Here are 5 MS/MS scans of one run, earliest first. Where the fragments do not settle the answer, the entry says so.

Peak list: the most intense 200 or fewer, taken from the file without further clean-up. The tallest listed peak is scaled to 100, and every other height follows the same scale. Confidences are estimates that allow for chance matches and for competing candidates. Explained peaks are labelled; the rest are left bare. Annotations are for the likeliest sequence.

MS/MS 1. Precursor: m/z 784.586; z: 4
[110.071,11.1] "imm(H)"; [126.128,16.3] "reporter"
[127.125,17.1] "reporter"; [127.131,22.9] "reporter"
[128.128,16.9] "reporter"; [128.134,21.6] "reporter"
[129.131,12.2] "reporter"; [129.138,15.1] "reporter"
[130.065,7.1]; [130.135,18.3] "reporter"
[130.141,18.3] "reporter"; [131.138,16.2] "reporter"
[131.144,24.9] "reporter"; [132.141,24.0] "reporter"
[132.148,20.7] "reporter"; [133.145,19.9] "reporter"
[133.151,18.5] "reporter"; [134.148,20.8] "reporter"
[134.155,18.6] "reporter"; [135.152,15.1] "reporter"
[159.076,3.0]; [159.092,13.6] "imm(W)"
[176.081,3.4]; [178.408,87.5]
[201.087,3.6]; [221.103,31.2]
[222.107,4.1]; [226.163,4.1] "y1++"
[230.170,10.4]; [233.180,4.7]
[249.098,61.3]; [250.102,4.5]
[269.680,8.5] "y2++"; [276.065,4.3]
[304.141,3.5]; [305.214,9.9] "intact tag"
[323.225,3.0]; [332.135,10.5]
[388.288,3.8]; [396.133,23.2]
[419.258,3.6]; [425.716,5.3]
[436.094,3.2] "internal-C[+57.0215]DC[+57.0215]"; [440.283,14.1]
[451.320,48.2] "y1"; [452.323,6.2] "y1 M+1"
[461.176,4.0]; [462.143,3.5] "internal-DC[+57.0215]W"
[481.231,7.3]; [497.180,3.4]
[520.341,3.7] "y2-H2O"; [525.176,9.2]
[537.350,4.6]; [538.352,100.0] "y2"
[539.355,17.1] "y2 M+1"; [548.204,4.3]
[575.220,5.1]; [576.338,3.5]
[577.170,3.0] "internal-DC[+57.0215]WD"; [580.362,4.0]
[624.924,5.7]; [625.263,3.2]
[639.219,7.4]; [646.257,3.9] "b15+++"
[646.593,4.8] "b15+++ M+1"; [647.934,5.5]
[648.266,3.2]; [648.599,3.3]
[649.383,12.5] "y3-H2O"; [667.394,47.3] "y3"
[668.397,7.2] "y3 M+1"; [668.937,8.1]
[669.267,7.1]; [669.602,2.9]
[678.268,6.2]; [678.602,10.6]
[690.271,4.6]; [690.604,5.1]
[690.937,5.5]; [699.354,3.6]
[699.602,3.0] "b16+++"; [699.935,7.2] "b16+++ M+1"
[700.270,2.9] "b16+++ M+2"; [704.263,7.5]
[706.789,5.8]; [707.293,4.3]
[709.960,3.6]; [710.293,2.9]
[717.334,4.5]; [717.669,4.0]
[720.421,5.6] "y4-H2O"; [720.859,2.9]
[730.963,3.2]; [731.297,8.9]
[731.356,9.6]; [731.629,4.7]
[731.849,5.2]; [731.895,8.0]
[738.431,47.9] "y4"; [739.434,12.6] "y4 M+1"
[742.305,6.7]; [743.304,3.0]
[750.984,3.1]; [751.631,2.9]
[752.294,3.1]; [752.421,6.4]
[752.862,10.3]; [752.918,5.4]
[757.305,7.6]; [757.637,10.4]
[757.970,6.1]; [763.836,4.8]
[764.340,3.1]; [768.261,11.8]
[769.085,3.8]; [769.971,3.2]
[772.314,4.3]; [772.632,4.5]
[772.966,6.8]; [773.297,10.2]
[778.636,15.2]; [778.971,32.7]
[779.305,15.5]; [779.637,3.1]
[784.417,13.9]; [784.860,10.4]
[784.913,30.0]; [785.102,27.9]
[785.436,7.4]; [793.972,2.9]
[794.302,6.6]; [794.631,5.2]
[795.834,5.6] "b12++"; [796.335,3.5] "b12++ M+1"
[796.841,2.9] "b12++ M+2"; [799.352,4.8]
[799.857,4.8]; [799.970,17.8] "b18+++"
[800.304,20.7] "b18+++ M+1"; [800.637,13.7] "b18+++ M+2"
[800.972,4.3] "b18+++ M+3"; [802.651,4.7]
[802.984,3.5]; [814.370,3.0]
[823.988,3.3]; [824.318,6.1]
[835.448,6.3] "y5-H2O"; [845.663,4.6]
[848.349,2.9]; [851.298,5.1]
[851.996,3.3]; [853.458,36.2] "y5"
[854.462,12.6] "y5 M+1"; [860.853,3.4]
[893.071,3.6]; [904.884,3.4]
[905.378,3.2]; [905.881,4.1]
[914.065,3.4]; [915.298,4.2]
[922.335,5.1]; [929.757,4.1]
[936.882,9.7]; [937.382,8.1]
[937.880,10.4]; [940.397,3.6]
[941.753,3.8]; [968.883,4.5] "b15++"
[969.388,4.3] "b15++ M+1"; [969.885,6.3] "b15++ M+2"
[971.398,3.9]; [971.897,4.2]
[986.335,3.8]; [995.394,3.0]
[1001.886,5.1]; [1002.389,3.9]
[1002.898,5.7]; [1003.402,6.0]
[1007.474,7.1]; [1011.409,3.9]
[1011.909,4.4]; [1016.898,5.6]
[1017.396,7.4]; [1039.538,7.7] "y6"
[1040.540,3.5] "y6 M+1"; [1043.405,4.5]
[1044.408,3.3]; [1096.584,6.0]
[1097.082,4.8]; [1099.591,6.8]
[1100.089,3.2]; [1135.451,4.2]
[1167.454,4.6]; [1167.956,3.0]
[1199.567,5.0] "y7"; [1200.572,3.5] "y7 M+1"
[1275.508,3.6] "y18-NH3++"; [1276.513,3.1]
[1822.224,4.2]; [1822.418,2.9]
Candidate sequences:
  FRQHMENEM[+15.9949]AHYAC[+57.0215]DC[+57.0215]WDAESK[+304.2071] [50%]
  FRQHM[+15.9949]ENEMAHYAC[+57.0215]DC[+57.0215]WDAESK[+304.2071] [40%]
Precursor neutral mass: 3134.315 Da

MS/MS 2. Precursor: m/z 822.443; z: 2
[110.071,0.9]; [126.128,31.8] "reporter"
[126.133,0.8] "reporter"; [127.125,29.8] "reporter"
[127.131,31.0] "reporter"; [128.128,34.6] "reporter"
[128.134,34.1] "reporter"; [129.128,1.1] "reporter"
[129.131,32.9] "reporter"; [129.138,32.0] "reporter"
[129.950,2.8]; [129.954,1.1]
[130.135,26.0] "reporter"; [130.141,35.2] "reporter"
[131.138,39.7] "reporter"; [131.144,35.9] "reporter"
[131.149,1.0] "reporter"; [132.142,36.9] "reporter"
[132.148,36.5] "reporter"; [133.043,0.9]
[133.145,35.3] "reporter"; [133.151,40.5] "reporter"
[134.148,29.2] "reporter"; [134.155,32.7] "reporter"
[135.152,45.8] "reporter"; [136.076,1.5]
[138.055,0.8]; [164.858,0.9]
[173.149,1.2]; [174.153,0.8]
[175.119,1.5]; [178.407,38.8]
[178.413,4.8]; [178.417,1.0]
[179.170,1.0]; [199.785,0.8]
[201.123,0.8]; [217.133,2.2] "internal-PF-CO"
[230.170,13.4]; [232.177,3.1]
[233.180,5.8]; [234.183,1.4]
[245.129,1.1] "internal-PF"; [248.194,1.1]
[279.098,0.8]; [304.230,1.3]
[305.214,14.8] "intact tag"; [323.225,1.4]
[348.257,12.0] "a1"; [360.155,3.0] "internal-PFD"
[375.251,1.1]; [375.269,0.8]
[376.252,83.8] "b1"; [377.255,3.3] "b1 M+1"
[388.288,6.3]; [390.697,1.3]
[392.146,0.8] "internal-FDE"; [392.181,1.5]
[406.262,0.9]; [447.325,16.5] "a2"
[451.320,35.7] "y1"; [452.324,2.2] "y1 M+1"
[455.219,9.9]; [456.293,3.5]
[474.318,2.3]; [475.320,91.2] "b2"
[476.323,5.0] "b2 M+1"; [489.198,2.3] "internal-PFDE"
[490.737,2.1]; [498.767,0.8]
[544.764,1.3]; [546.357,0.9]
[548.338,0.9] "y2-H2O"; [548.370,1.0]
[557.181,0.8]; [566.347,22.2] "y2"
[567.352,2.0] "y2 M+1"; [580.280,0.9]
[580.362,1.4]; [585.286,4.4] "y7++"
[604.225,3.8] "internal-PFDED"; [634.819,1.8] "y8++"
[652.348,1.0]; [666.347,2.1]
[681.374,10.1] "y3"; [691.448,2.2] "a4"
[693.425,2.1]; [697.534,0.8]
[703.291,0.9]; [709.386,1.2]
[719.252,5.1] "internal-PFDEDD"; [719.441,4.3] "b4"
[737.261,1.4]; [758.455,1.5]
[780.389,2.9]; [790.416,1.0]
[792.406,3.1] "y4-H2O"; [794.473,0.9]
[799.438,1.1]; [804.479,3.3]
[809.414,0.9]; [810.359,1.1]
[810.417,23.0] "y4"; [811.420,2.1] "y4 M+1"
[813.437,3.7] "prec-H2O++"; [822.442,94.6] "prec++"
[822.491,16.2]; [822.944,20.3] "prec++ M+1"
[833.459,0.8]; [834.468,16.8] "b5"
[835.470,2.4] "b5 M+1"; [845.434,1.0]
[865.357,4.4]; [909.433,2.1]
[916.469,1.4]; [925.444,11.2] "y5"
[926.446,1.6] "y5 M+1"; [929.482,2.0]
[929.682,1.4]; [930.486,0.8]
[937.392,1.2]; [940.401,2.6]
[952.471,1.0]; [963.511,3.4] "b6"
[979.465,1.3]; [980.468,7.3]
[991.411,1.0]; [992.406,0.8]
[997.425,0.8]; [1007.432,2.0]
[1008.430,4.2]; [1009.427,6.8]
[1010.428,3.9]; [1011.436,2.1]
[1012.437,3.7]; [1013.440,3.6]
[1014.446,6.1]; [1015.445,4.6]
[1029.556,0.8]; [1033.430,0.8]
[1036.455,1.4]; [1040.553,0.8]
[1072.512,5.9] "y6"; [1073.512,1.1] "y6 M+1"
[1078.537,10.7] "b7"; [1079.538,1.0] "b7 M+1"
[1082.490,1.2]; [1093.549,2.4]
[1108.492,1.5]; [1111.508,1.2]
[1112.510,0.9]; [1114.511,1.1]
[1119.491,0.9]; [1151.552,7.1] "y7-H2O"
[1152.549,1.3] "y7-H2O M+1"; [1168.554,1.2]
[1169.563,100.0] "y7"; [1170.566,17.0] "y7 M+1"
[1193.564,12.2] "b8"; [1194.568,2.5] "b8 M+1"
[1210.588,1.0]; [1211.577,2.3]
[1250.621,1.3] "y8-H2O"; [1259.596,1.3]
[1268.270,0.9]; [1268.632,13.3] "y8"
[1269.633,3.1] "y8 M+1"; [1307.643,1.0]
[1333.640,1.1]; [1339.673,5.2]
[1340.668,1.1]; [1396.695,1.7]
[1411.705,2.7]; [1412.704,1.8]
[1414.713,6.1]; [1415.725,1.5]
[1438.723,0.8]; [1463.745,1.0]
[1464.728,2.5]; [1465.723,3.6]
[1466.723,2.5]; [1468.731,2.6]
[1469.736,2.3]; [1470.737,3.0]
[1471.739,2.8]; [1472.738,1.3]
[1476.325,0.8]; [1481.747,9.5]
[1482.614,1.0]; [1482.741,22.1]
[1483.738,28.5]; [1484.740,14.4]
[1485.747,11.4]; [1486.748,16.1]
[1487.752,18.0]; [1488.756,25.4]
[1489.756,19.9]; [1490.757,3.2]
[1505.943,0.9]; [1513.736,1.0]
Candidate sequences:
  [+304.2071]-AVPFDEDDK[+304.2071] [99%]
Formula: C61[13C]14H116N12[15N]4O24
Matched intensity: 74%
Precursor neutral mass: 1642.871 Da

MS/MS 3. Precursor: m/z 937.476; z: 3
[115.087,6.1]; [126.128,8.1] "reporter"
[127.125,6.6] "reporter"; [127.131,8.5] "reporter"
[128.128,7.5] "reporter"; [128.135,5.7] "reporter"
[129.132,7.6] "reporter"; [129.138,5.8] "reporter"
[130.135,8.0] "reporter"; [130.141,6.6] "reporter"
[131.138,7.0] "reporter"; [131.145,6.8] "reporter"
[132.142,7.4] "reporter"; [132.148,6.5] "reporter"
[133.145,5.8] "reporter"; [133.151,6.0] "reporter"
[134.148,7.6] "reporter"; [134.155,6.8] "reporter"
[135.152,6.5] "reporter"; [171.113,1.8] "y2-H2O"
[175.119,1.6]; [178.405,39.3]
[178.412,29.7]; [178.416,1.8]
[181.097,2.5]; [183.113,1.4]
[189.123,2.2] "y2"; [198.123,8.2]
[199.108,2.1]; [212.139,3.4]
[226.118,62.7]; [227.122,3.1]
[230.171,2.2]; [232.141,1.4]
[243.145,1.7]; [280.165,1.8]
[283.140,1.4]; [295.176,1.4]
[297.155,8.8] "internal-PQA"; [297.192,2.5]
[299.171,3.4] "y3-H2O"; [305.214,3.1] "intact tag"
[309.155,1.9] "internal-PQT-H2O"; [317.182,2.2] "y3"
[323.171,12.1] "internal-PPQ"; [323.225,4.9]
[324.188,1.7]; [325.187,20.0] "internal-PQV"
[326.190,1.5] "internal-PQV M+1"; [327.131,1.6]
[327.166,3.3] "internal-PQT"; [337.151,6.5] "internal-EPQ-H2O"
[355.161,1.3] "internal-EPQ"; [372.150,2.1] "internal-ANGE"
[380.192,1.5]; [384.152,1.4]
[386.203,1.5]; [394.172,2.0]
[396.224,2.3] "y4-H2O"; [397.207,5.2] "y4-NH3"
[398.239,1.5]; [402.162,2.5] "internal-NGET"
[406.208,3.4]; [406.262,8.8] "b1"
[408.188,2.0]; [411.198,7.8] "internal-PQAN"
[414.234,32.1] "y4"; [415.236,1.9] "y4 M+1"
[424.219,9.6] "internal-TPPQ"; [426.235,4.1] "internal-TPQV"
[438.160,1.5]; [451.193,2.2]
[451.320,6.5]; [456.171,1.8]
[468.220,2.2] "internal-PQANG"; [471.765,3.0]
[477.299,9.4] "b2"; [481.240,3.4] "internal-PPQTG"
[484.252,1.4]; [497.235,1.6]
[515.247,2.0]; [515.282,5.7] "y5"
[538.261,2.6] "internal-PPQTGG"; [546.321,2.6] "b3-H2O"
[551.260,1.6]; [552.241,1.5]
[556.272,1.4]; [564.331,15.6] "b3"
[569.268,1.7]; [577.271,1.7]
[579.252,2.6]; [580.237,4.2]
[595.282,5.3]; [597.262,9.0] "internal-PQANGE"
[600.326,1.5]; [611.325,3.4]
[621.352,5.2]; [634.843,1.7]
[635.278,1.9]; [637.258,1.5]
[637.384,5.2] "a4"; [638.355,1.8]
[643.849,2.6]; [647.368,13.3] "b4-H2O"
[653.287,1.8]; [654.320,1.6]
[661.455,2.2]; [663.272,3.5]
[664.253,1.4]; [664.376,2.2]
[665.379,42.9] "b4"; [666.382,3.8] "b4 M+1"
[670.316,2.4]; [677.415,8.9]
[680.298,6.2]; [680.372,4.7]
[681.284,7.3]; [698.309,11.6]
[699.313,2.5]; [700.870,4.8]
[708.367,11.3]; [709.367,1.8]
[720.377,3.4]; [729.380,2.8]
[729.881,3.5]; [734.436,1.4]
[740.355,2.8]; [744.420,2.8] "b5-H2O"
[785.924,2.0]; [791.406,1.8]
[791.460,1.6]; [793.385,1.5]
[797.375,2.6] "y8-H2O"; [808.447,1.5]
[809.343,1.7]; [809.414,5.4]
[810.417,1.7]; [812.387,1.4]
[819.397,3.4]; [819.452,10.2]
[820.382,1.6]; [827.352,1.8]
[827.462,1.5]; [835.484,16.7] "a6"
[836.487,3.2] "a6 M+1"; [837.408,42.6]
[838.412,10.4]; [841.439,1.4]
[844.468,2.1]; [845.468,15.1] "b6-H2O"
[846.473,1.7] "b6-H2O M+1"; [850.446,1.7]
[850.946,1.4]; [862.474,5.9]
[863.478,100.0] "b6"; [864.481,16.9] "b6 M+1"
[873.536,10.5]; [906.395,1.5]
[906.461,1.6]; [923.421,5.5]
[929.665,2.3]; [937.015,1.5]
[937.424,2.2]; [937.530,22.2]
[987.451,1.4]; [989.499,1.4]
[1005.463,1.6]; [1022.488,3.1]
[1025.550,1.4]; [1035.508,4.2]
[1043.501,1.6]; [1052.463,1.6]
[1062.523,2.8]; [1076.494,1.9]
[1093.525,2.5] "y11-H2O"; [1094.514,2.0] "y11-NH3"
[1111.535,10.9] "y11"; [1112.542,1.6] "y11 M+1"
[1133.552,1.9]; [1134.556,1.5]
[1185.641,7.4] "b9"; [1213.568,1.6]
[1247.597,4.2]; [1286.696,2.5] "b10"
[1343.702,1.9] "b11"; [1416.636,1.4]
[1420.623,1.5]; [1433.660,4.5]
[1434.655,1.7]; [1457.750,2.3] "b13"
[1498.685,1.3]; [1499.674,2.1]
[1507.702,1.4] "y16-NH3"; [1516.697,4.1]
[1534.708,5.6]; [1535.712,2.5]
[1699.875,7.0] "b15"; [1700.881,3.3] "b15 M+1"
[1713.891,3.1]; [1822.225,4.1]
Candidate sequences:
  [+304.2071]-TASTPTPPQTGGGLEPQANGETPQVA [99%]
Formula: C113[13C]7H193N31[15N]2O44
Matched intensity: 51%
Precursor neutral mass: 2809.406 Da

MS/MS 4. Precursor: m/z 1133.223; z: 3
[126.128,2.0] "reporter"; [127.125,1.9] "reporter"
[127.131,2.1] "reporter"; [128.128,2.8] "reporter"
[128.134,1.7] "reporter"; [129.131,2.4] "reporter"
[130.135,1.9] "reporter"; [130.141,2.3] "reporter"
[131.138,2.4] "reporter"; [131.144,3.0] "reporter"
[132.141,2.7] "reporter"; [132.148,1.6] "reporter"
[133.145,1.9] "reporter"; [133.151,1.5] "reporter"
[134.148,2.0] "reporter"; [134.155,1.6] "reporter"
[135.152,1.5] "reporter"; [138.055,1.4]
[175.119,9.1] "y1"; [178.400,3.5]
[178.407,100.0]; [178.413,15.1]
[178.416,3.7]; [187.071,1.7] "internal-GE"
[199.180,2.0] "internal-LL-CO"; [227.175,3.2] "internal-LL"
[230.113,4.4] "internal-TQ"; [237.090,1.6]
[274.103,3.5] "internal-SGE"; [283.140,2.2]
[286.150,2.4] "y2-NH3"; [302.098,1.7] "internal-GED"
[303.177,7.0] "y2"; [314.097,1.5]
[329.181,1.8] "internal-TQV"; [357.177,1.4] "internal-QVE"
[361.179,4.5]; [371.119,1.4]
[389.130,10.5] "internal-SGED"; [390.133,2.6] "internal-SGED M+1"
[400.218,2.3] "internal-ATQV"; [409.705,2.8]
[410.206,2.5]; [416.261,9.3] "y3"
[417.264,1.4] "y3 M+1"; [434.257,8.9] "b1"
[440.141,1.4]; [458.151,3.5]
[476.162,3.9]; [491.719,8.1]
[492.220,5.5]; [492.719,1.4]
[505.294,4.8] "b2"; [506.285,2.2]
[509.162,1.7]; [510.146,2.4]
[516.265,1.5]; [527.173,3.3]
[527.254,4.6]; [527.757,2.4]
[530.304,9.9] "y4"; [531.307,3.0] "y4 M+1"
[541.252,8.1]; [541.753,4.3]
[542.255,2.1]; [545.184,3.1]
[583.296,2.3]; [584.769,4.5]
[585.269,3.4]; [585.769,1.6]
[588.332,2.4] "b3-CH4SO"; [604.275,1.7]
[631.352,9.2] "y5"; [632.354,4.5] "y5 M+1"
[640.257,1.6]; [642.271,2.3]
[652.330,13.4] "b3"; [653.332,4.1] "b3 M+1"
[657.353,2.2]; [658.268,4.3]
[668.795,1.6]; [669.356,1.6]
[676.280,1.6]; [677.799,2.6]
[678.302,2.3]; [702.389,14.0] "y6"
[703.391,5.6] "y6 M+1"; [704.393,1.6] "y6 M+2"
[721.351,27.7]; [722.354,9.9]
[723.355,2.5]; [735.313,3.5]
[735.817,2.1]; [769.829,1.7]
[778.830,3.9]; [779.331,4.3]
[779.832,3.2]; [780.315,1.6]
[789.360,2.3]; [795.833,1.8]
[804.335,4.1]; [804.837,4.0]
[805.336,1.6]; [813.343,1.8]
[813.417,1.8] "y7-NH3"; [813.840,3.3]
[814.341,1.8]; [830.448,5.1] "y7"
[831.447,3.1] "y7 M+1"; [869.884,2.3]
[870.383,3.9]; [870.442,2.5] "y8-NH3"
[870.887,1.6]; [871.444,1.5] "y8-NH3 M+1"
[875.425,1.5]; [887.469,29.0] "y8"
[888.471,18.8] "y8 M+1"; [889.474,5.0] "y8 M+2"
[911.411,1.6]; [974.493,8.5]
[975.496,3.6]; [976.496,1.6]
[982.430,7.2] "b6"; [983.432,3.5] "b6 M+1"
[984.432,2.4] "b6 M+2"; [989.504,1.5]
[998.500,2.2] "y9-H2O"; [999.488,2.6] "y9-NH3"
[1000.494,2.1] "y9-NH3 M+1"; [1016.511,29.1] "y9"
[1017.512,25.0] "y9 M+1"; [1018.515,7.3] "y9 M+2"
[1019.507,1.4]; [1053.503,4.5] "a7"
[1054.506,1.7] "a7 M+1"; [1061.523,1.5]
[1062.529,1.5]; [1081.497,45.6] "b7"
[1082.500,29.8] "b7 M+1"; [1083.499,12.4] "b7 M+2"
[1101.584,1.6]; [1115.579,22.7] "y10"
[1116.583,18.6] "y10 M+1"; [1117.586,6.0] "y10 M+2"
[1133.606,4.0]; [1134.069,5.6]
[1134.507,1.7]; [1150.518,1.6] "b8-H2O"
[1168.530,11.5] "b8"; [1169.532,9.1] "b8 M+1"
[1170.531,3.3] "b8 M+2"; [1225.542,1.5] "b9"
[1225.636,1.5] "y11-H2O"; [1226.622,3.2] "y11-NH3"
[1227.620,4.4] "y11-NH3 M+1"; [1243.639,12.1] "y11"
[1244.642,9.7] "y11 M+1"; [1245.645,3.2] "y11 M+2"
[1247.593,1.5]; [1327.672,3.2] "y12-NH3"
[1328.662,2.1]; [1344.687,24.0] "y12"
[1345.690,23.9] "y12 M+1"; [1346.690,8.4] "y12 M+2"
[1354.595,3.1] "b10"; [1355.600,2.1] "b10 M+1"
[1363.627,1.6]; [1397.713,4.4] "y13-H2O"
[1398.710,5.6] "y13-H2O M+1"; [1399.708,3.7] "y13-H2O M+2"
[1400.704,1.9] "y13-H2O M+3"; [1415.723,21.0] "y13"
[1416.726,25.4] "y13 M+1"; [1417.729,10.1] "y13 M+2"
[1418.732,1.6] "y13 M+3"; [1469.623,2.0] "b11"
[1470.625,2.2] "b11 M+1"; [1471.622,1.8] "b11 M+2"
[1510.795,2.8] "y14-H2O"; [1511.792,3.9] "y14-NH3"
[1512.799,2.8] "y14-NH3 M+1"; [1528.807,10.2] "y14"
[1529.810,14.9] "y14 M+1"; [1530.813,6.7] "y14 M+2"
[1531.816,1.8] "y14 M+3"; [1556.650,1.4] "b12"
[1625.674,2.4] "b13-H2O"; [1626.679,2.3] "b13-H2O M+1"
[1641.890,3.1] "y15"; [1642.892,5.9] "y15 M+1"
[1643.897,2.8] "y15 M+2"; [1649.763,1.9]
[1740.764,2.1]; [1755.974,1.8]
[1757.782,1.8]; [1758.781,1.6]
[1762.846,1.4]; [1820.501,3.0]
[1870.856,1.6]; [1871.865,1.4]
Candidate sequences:
  [+304.2071]-EAM[+15.9949]C[+57.0215]P[+15.9949]GVSGEDSSLLLATQVEGQATNLQR [75%]
  none of these [25%]
Precursor neutral mass: 3396.647 Da

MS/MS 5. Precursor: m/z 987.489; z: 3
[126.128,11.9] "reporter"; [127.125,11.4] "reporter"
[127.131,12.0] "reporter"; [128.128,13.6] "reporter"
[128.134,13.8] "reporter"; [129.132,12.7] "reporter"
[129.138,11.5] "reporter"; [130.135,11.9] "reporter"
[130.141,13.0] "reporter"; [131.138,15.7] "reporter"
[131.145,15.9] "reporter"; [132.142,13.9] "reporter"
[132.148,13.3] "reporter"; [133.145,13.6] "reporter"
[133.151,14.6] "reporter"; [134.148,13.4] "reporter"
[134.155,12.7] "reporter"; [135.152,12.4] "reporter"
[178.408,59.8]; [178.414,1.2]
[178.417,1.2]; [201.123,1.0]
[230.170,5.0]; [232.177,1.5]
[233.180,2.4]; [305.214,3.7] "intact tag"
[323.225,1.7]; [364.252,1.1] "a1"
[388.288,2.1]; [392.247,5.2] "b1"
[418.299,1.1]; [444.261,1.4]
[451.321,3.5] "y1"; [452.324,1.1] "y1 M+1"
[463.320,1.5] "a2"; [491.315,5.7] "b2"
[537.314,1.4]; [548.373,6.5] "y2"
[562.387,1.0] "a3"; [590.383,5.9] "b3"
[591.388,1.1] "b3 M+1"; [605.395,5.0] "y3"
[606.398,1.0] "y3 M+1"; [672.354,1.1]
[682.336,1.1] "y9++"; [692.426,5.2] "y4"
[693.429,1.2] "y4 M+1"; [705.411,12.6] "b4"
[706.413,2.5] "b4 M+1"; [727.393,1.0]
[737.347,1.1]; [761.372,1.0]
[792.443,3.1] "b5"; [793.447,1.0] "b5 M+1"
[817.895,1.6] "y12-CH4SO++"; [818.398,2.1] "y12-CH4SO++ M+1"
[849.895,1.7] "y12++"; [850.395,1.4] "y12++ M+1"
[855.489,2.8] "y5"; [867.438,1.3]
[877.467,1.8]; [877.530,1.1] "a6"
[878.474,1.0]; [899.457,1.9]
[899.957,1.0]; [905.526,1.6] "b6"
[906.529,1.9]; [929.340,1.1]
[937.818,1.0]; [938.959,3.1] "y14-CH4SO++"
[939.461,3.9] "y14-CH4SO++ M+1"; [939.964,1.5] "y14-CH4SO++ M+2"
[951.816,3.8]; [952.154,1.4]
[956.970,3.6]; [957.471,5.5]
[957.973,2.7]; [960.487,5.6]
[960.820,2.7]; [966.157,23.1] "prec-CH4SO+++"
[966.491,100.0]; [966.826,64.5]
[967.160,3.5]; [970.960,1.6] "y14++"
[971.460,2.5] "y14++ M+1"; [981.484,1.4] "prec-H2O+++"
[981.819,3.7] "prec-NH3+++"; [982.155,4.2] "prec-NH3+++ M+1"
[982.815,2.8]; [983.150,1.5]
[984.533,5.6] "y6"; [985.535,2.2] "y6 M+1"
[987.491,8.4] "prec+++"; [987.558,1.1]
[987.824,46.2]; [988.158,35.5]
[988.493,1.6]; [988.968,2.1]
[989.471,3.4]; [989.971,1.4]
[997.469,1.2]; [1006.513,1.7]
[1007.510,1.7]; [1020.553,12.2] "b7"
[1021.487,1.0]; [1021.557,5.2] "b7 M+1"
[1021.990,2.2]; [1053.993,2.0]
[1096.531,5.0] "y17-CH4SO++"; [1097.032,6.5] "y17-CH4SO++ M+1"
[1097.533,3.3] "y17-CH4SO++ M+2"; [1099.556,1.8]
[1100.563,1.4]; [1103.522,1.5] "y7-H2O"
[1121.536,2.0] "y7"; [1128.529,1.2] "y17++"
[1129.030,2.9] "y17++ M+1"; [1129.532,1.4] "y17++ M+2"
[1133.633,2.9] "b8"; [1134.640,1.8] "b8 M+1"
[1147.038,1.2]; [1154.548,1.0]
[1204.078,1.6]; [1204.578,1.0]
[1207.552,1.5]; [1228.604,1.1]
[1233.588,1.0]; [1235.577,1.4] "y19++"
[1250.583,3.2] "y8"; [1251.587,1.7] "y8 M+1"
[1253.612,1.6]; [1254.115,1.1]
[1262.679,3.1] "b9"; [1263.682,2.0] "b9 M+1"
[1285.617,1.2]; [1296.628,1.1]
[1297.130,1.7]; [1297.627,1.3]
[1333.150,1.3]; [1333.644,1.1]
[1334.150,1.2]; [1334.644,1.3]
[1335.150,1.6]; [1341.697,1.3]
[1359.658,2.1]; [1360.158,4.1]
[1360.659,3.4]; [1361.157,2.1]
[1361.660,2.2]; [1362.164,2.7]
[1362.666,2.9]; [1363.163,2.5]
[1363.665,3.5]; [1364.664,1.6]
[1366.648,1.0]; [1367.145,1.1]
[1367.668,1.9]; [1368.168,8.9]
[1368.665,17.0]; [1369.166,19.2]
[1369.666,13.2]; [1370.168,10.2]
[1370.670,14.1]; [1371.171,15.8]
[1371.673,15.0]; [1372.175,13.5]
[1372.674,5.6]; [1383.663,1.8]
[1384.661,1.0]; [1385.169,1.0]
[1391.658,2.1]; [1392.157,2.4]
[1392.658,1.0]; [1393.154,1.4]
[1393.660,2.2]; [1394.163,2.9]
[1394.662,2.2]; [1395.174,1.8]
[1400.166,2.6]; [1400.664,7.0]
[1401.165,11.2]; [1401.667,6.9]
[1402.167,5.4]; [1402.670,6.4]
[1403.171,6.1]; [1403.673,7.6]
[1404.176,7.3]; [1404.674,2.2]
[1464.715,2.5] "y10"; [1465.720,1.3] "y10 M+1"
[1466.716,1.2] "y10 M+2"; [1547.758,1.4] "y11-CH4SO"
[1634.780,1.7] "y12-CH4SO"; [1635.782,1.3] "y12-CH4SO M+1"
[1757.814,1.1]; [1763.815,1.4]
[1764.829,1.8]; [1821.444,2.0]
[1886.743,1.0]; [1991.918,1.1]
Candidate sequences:
  [+304.2071]-SVVDSLDIESM[+15.9949]TIEDEYSGPK[+304.2071] + a sodium ion in place of a proton (+21.982 Da) (site open) [90%]
Precursor neutral mass: 2959.445 Da

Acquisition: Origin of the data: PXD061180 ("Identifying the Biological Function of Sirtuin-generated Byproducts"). The analysed material came from Homo sapiens. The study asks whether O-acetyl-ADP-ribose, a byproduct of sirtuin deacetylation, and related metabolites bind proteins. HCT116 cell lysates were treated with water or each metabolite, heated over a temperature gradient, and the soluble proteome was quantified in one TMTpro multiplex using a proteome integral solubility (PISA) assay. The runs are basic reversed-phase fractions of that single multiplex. Conditions of this sample: strain: HCT116; material: cell lysate; extract: soluble fraction after 48-58 °C heat gradient; multiplexed treatments: water control, O-acetyl-ADP-ribose, ADP-ribose, nicotinamide, NAD, AMP (1 mM each). Cleavage enzyme: trypsin. MS/MS on Orbitrap Fusion Lumos, fragmentation by HCD.